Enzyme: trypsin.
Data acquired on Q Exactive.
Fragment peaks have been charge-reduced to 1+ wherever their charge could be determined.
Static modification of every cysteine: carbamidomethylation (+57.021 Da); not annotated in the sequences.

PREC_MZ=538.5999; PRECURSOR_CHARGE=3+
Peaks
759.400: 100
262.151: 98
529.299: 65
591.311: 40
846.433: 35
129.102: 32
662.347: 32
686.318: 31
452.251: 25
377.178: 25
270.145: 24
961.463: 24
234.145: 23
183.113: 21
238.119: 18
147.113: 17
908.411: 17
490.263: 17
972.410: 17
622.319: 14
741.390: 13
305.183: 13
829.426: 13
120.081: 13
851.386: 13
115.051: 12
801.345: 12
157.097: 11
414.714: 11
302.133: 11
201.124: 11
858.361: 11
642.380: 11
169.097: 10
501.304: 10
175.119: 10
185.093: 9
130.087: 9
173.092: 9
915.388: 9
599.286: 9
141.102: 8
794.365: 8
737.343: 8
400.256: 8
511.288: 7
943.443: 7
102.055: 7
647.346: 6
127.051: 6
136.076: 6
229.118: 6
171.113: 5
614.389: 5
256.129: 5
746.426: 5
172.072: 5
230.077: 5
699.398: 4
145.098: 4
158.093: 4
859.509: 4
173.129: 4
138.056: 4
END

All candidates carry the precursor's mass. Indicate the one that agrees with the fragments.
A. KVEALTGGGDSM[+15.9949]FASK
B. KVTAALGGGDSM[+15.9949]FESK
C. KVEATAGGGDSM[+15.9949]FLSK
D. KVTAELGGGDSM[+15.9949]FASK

Choose D, KVTAELGGGDSM[+15.9949]FASK. The b and y ion matches total 12 for A, 3 for B, 3 for C and 14 for D.

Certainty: almost certain
Annotated peaks: 529.30 -> b5, 129.10 -> y1-H2O, 686.32 -> y6, 452.25 -> y4, 234.15 -> y2, 147.11 -> y1, 908.41 -> y10-CH4SO, 972.41 -> y10, 622.32 -> y6-CH4SO, 305.18 -> y3, 120.08 -> imm F, 851.39 -> y9-CH4SO, 801.35 -> y7, 302.13 -> int TAE, 858.36 -> y8, 642.38 -> b6, 501.30 -> a5, 130.09 -> y1-NH3, 915.39 -> y9, 599.29 -> y5, 794.37 -> y8-CH4SO, 737.34 -> y7-CH4SO, 400.26 -> b4, 511.29 -> b5-H2O, 102.06 -> imm E, 614.39 -> a6, 172.07 -> int GGG, 230.08 -> int GGD, 699.40 -> b7